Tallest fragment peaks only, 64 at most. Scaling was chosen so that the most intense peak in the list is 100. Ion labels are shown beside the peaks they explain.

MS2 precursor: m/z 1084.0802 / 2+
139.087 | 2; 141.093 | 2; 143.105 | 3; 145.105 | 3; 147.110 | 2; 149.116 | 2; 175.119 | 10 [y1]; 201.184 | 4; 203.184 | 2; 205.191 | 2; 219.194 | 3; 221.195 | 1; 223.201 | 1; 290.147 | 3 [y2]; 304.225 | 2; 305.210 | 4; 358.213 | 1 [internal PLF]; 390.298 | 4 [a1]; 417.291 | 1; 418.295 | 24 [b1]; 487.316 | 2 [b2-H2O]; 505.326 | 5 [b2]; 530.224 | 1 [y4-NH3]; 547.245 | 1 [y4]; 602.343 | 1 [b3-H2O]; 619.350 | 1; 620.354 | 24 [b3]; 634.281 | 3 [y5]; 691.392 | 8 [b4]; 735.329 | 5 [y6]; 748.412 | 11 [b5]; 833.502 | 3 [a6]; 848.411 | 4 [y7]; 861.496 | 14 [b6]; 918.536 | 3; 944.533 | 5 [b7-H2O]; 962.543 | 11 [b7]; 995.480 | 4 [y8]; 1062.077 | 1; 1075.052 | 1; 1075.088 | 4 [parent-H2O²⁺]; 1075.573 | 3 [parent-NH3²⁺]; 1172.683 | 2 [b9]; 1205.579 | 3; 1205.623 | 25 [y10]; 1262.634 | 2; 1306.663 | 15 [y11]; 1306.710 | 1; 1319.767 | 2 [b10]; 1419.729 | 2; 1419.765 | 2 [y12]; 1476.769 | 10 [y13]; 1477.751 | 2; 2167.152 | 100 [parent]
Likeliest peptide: (itraq8)-LSDAGITPLFLTSQEDR
Confidence in the match: near certain, 99%
Mods: an iTRAQ 8-plex tag on the N-terminus | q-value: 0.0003 | Source protein: Collagen type VI alpha 3 chain (COL6A3, A0ABI7X184) | Protein's organism: Felis catus | Precursor neutral mass: 2166.146 Da

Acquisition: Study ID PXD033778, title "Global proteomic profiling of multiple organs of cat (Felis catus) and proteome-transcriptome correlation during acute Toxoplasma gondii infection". The material is from Felis catus. Experimental condition: time: 7 days post-infection. Protease used: trypsin. The experiment used TripleTOF 5600 as its mass spectrometer.